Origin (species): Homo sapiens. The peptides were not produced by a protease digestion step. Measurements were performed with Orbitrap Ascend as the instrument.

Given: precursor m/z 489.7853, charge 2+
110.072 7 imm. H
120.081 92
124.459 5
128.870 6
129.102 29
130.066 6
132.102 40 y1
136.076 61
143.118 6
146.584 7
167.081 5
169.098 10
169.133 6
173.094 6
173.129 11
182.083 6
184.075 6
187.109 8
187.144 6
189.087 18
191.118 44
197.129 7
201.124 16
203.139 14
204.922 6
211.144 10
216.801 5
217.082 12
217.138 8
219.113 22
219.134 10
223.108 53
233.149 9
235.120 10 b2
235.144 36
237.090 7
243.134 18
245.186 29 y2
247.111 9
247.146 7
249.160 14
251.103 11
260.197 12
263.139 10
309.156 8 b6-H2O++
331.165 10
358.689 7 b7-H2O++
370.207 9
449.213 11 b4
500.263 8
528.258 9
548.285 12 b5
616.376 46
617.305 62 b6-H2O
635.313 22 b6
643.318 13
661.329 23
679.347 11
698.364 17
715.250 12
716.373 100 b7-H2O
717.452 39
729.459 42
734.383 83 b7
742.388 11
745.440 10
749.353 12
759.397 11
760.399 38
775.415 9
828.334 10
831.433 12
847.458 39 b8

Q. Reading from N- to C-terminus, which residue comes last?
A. Leucine or isoleucine [L/I].

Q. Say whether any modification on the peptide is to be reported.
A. No reportable modification.

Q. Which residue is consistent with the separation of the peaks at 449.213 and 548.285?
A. A gap of 99.072 fits valine (V), residue mass 99.068.

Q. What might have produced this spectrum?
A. HPDVVSVIL
Probability correct: 99%